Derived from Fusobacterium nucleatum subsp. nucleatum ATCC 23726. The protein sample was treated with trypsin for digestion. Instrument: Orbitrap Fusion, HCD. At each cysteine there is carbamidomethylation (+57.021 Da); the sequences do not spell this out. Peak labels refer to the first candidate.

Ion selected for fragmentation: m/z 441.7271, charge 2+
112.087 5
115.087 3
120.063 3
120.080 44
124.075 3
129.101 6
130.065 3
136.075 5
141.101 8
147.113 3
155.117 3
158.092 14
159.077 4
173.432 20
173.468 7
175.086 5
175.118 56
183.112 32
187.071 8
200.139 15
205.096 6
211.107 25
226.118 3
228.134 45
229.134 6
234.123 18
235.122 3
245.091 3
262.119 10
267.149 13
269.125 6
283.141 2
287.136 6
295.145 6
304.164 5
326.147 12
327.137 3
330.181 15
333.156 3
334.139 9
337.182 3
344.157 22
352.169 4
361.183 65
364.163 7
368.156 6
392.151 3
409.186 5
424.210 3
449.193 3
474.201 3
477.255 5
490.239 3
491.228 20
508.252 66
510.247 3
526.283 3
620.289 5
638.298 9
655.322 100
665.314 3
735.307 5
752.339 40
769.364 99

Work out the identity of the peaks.
175.118 (y1), 304.164 (y2), 361.183 (y3), 508.252 (y4), 655.322 (y5), 769.364 (y6), 228.134 (b2), 158.092 (y1-NH3), 287.136 (y2-NH3), 344.157 (y3-NH3), 490.239 (y4-H2O), 491.228 (y4-NH3), 638.298 (y5-NH3), 752.339 (y6-NH3), 211.107 (b2-NH3), 200.139 (a2), 159.077 (int. GE-CO), 187.071 (int. GE), 205.096 (int. FG), 234.123 (int. NF-CO), 262.119 (int. NF), 267.149 (int. FF-CO), 295.145 (int. FF), 334.139 (int. FGE), 352.169 (int. FFG), 409.186 (int. NFF), 112.087 (imm(R-NH3)), 120.080 (imm(F))

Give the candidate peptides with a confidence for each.
INFFGER
P(correct): 0.99

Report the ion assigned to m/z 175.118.
mz=175.118; ion=y1; description=the last residue (R), charge 1+